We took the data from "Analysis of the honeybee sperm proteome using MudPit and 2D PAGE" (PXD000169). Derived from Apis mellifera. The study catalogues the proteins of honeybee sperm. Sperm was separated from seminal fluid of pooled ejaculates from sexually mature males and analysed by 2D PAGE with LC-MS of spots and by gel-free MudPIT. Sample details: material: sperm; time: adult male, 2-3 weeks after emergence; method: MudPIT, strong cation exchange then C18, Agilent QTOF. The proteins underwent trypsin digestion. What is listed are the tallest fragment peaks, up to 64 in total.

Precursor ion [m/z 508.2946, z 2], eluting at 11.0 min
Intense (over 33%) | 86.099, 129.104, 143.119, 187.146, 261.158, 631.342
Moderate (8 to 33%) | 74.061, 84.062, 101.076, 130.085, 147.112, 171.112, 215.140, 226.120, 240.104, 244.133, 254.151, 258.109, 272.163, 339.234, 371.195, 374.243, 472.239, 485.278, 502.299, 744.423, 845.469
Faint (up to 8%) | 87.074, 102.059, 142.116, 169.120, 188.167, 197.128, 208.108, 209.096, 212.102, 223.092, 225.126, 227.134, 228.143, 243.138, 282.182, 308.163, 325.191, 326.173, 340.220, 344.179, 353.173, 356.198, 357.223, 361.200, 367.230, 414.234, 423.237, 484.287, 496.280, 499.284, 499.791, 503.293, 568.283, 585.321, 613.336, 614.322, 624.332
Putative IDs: {"GLTLEQINK": "99%"}
Intensity explained: 82%
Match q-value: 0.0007
Species: Apis mellifera
Observed mass: 1014.575 Da
Order not shown by the fragments: G1-L2
Fragment ions: 147.11 is y1, 261.16 is y2, 374.24 is y3, 502.30 is y4, 631.34 is y5, 744.42 is y6, 845.47 is y7, 423.24 is y7^2, 171.11 is b2, 272.16 is b3, 129.10 is y1-18, 130.09 is y1-17, 244.13 is y2-17, 357.22 is y3-17, 484.29 is y4-18, 485.28 is y4-17, 243.14 is y4-17^2, 613.34 is y5-18, 614.32 is y5-17, 414.23 is y7-18^2, 254.15 is b3-18, 367.23 is b4-18, 496.28 is b5-18, 624.33 is b6-18, 143.12 is a2, 499.28 is precursor-18^2, 499.79 is precursor-17^2, 187.15 is internal-LT-28, 197.13 is internal-LT-18, 215.14 is internal-LT, 258.11 is internal-EQ, 326.17 is internal-TLE-18, 344.18 is internal-TLE, 356.20 is internal-QIN, 371.20 is internal-LEQ, 472.24 is internal-TLEQ, 74.06 is T immonium, 86.10 is L/I immonium